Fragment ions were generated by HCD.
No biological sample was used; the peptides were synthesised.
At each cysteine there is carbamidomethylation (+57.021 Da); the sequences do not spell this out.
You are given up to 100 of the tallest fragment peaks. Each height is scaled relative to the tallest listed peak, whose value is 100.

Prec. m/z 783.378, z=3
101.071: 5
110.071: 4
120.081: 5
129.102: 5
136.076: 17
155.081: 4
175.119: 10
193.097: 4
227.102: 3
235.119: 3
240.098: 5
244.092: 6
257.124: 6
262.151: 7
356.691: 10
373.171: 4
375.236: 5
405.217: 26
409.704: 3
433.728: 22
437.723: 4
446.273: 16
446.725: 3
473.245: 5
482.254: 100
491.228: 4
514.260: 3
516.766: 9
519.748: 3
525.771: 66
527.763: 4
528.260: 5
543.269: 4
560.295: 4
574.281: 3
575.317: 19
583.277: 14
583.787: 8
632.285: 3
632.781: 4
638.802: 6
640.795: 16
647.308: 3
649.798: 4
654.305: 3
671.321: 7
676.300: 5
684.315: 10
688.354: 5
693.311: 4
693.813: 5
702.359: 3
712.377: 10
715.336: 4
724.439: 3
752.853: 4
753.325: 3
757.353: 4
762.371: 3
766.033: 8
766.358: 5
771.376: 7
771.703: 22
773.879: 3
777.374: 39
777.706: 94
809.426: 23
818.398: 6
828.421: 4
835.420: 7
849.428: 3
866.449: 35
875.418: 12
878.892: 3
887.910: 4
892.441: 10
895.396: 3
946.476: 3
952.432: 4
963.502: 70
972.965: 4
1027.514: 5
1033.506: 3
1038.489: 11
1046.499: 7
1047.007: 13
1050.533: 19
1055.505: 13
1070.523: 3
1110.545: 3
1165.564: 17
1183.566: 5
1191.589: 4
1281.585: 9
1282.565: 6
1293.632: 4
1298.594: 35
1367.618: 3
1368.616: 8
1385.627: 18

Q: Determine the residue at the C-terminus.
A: Arginine (R).

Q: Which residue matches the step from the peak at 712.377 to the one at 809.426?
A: A residue mass of 97.053, that of proline (P), matches the observed gap of 97.049.

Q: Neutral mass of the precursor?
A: Subtract 1.00728 from the m/z and multiply the result by 3: 2347.112 Da.

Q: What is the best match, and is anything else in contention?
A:
1. QQFRQFGYQDSPGPHEALSR: 99%

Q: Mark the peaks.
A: [(101.071, "a1"), (110.071, "immonium H"), (120.081, "immonium F"), (136.076, "immonium Y"), (155.081, "int. PG"), (175.119, "y1"), (235.119, "int. PH"), (240.098, "b2-NH3"), (244.092, "int. QD"), (257.124, "b2"), (262.151, "y2"), (356.691, "y6++"), (375.236, "y3"), (405.217, "y7++"), (409.704, "b6-NH3++"), (433.728, "y8++"), (437.723, "b7-H2O++"), (446.273, "y4"), (446.725, "b7++"), (473.245, "y9-H2O++"), (482.254, "y9++"), (516.766, "y10-H2O++"), (519.748, "b8-NH3++"), (525.771, "y10++"), (528.260, "b8++"), (543.269, "b4-NH3"), (560.295, "b4"), (574.281, "y11-H2O++"), (575.317, "y5"), (583.277, "y11++"), (638.802, "y12-NH3++"), (640.795, "b10-H2O++"), (647.308, "y12++"), (649.798, "b10++"), (671.321, "b5-NH3"), (684.315, "b11-H2O++"), (688.354, "b5"), (693.311, "b11++"), (693.813, "b11++ iso1"), (712.377, "y6"), (757.353, "y14++"), (777.374, "precursor-H2O+++"), (777.706, "precursor-NH3+++"), (809.426, "y7"), (818.398, "b6-NH3"), (835.420, "b6"), (849.428, "y8-NH3"), (866.449, "y8"), (875.418, "b7-NH3"), (878.892, "b15-NH3++"), (892.441, "b7"), (946.476, "y9-NH3"), (963.502, "y9"), (972.965, "y17++"), (1027.514, "a8"), (1033.506, "y10-NH3"), (1038.489, "b8-NH3"), (1046.499, "y18++"), (1047.007, "y18++ iso1"), (1050.533, "y10"), (1055.505, "b8"), (1110.545, "y19++"), (1165.564, "y11"), (1183.566, "b9"), (1293.632, "y12"), (1298.594, "b10"), (1367.618, "b11-H2O"), (1385.627, "b11")]

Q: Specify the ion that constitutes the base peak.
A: mz=482.254; ion=y9++; description=the last 9 residues (PGPHEALSR), charge 2+

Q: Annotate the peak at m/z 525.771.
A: m/z 525.771 is assigned as y10++, that is, the last 10 residues (SPGPHEALSR), charge 2+.